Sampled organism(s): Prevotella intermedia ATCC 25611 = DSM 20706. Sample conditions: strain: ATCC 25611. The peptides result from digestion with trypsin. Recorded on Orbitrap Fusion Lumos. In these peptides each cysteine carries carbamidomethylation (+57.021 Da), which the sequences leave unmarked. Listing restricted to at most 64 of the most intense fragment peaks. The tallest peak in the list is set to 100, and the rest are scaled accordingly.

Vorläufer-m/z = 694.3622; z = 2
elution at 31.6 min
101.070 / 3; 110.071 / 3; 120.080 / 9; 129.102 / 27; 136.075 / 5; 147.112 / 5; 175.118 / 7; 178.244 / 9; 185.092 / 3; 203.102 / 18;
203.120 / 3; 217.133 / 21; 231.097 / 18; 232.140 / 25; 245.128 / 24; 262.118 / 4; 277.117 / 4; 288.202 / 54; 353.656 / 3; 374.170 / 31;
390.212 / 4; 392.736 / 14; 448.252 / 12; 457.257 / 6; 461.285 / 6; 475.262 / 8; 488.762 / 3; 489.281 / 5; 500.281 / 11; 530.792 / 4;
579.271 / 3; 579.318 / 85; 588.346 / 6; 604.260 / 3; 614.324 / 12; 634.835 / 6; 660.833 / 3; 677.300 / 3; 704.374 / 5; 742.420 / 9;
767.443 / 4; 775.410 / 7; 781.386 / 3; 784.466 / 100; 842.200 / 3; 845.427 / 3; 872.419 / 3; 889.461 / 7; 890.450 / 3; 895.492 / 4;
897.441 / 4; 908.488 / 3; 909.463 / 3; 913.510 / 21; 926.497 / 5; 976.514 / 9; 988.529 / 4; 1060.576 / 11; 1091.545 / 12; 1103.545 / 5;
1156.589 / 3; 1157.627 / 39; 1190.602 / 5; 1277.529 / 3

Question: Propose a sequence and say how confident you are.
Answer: TEPFEPVIKDGR (very strong, 99%)

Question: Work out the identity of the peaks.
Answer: 120.08: imm(F) | 175.12: y_1 | 203.10: a_2 | 217.13: PF-28 internal | 231.10: b_2 | 232.14: y_2 | 245.13: PF internal | 277.12: FE internal | 374.17: EPF internal | 392.74: y_7^2 | 448.25: y_8-18^2 | 457.26: y_8^2 | 475.26: y_4 | 530.79: y_9^2 | 579.32: y_10^2 | 588.35: y_5 | 604.26: b_5 | 634.84: y_11-18^2 | 767.44: y_7-17 | 784.47: y_7 | 895.49: y_8-18 | 913.51: y_8 | 1060.58: y_9 | 1156.59: b_10 | 1157.63: y_10
Likely interfering peptide: KGGFVSQANVDSFKNPDIR, charge 3, m/z 693.69; its peaks: 288.20: y_2 | 390.21: b_4 | 489.28: b_5 | 500.28: y_4 | 614.32: y_5 | 704.37: b_7 | 742.42: y_6 | 775.41: b_8 | 976.51: y_8 | 1091.55: y_9 | 1103.55: b_11